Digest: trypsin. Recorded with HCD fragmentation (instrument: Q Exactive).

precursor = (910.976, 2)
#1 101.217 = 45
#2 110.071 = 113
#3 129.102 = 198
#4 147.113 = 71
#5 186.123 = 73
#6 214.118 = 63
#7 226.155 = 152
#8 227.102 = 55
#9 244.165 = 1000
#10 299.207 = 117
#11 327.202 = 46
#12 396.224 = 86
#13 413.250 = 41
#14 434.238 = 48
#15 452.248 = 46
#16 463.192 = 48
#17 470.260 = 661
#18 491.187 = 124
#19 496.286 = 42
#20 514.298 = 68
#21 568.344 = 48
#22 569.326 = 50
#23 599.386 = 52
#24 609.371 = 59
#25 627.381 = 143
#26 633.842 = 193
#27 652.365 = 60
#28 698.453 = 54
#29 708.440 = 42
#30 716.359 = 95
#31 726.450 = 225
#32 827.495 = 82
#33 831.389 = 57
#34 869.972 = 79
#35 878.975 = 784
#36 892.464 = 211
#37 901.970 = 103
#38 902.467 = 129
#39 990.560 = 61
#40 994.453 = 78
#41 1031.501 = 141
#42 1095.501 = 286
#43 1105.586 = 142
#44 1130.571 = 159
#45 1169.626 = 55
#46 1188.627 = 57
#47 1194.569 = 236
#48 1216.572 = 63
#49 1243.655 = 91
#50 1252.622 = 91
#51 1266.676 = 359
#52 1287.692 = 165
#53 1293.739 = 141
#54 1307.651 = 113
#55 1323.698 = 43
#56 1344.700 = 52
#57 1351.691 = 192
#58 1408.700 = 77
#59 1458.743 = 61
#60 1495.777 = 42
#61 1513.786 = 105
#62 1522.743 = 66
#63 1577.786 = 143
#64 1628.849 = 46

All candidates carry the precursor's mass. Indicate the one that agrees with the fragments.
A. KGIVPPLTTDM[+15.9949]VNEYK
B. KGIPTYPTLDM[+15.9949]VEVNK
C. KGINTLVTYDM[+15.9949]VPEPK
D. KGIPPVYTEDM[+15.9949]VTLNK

C
b and y ions that find a matching peak: 5 for A, 4 for B, 24 for C and 4 for D.

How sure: 99%
Peak annotations:
* 129.102 = y1-H2O
* 147.113 = y1
* 186.123 = b2
* 226.155 = y2-H2O
* 227.102 = int PE
* 244.165 = y2
* 299.207 = b3
* 396.224 = b4-NH3
* 413.250 = b4
* 452.248 = y4-H2O
* 470.260 = y4
* 496.286 = b5-H2O
* 514.298 = b5
* 569.326 = y5
* 599.386 = a6
* 609.371 = b6-H2O
* 627.381 = b6
* 652.365 = y6-CH4SO
* 698.453 = a7
* 708.440 = b7-H2O
* 716.359 = y6
* 726.450 = b7
* 827.495 = b8
* 831.389 = y7
* 878.975 = p-CH4SO++
* 901.970 = p-H2O++
* 902.467 = p-NH3++
* 990.560 = b9
* 994.453 = y8
* 1031.501 = y9-CH4SO
* 1095.501 = y9
* 1105.586 = b10
* 1130.571 = y10-CH4SO
* 1188.627 = b11-CH4SO
* 1194.569 = y10
* 1243.655 = y11-CH4SO
* 1252.622 = b11
* 1287.692 = b12-CH4SO
* 1307.651 = y11
* 1323.698 = a12
* 1344.700 = y12-CH4SO
* 1351.691 = b12
* 1408.700 = y12
* 1458.743 = y13-CH4SO
* 1513.786 = b14-CH4SO
* 1522.743 = y13
* 1577.786 = b14
* 1628.849 = y15-CH4SO